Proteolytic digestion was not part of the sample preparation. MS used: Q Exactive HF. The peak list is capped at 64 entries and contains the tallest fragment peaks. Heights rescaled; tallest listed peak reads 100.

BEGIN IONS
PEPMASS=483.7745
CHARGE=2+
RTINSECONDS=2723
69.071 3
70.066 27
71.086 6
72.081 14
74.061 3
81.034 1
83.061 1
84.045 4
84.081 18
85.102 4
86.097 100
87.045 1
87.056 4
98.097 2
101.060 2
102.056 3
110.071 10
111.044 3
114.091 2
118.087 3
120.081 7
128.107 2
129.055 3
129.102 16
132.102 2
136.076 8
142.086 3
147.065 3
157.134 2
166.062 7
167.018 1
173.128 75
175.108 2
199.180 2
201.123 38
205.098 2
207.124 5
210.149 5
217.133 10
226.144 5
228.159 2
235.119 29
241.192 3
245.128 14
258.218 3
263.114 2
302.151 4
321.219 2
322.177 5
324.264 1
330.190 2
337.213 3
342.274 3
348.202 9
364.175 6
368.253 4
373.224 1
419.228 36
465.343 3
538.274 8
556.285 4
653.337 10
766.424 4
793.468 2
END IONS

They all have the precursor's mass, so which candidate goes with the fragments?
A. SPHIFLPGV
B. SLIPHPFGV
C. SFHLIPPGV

B fits best.

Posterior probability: 0.99
Fragment matches: 70.066: imm P, 72.081: imm V, 86.097: imm L/I, 110.071: imm H, 118.087: y1+, 120.081: imm F, 173.128: a2+, 175.108: y2+, 201.123: b2+, 205.098: internal FG, 207.124: internal PH-CO, 217.133: internal PF-CO, 235.119: internal PH, 245.128: internal PF, 302.151: internal PFG, 322.177: y3+, 348.202: internal IPH, 419.228: y4+, 556.285: y5+, 653.337: y6+, 766.424: y7+